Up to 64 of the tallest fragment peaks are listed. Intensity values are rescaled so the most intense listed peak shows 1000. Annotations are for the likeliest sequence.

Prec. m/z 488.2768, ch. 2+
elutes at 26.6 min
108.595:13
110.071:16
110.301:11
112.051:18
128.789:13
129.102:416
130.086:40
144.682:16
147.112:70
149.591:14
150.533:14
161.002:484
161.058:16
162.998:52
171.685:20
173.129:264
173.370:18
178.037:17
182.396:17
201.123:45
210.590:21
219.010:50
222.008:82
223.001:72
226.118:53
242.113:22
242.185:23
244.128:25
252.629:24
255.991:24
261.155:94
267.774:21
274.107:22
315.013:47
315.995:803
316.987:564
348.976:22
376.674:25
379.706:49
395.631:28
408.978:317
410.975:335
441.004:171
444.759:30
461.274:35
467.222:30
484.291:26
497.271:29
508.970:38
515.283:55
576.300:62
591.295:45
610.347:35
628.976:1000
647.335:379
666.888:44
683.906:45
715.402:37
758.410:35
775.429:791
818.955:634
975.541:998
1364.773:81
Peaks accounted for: y1 at 147.112, y2 at 261.155, y4 at 461.274, y5 at 576.300, y6 at 647.335, y7 at 775.429, y8^2+ at 444.759, b2 at 201.123, b5 at 515.283, b7 at 715.402, y1-18 at 129.102, y1-17 at 130.086, y2-17 at 244.128, y7-17 at 758.410, y7-17^2+ at 379.706, b5-18 at 497.271, a2 at 173.129, parent at 975.541
Peptide: SLKADSINK
Conf.: near certain
Molecular formula: C41H74N12O15
Precursor mass error: -0.6 ppm
Share of listed intensity explained: 39%
Backbone bonds with an ion: 7 of 8
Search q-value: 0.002
Species: Homo sapiens
Precursor neutral mass: 974.539 Da

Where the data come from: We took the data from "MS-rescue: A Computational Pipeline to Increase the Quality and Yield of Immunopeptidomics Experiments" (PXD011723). Source species: Homo sapiens. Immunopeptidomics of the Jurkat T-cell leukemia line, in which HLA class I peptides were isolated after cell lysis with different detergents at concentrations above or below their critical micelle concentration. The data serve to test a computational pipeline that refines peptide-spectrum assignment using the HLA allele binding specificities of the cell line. Sample conditions: strain: Jurkat; material: cells; health: T-cell acute lymphoblastic leukemia; treatment: lysis with sodium deoxycholate; dose: 0.25% (w/v); extract: HLA class I immunoprecipitation (W6/32); fraction: pooled even fractions. Peptides analyzed as is, no protease digest. Instrument used: Orbitrap Fusion Lumos.